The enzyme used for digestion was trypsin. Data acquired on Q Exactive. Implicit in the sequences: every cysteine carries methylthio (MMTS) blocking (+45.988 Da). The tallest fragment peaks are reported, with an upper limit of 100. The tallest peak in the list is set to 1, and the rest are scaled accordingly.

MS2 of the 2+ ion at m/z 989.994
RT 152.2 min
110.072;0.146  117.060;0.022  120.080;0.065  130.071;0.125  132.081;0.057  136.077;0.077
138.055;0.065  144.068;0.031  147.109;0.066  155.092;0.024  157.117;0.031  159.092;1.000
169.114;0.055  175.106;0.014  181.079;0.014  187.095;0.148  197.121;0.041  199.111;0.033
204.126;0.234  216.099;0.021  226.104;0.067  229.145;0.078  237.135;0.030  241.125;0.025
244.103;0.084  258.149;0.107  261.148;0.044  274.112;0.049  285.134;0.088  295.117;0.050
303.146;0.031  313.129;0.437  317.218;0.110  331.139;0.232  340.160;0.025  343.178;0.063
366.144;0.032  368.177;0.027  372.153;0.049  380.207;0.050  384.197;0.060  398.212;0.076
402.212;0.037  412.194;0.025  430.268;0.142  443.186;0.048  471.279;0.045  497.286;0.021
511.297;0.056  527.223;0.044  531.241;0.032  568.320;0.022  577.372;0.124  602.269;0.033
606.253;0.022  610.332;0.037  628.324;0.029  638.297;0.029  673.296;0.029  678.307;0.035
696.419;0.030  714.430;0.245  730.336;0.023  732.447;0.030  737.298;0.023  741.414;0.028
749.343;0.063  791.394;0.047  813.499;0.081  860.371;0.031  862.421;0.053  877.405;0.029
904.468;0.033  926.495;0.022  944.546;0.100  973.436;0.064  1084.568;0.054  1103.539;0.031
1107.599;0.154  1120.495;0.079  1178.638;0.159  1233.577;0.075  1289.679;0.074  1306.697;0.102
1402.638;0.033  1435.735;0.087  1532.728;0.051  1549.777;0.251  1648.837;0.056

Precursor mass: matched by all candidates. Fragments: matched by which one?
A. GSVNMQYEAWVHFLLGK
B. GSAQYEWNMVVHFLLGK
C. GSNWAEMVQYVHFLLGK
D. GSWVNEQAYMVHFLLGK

D; GSWVNEQAYMVHFLLGK. Matched b and y ions per candidate: 5 for A, 6 for B, 5 for C and 14 for D.

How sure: 99%
Fragment ions: 317.218 -> y3; 577.372 -> y5; 714.430 -> y6; 813.499 -> y7; 944.546 -> y8; 1107.599 -> y9; 1178.638 -> y10; 1306.697 -> y11; 1435.735 -> y12; 1549.777 -> y13; 1648.837 -> y14; 331.139 -> b3; 673.296 -> b6; 1402.638 -> b12; 1289.679 -> y11-17; 313.129 -> b3-18; 412.194 -> b4-18; 527.223 -> b5-17; 303.146 -> a3; 237.135 -> int(VH); 285.134 -> int(HF); 368.177 -> int(MVH); 372.153 -> int(NEQ); 443.186 -> int(NEQA); 497.286 -> int(VHFL); 531.241 -> int(YMVH); 110.072 -> immonium H; 120.080 -> immonium F; 136.077 -> immonium Y; 159.092 -> immonium W